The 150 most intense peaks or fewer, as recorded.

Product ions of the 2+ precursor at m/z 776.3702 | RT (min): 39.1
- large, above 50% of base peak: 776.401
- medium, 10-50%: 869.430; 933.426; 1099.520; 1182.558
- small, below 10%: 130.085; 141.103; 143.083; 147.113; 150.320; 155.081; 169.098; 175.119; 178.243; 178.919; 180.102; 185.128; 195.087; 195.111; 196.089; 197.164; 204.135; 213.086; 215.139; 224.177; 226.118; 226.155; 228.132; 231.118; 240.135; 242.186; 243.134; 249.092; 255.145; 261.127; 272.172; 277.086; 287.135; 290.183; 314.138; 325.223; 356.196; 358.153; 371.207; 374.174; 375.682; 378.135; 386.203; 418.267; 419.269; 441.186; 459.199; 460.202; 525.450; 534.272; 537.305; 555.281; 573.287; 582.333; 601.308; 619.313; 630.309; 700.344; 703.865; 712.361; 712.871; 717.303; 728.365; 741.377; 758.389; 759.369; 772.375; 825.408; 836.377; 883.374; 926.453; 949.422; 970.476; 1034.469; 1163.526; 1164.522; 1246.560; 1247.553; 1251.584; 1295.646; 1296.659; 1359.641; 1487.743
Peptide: KLM[+15.9949]ETPANM[+15.9949]MTPR, probability 65% / KLM[+15.9949]ETPANMM[+15.9949]TPR, probability 35%
Source protein: Cytosol aminopeptidase (g.23115, A0A1B6EK62)
Protein positions: 226-238
Interpreted peaks (best match): 175.119: y1 | 272.172: y2 | 836.377: y7 | 933.426: y8 | 1034.469: y9 | 1163.526: y10 | 242.186: b2 | 619.313: b5 | 255.145: y2-NH3 | 356.196: y3-NH3 | 772.375: y7-CH4SO | 869.430: y8-CH4SO | 970.476: y9-CH4SO | 1099.520: y10-CH4SO | 1246.560: y11-CH4SO | 1359.641: y12-CH4SO | 224.177: b2-H2O | 325.223: b3-CH4SO | 371.207: b3-H2O | 601.308: b5-H2O | 1164.522: y10 isotope | 1247.553: y11-CH4SO isotope

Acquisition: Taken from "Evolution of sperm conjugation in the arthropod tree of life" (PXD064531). Sample details: organism: Cuerna striata; material: spermatostyles (pooled from several males); extract: SDS-PAGE gel slice, in-gel tryptic digest; fraction: gel slice 3. Proteolysis was carried out with trypsin. Which instrument? Orbitrap Fusion Lumos.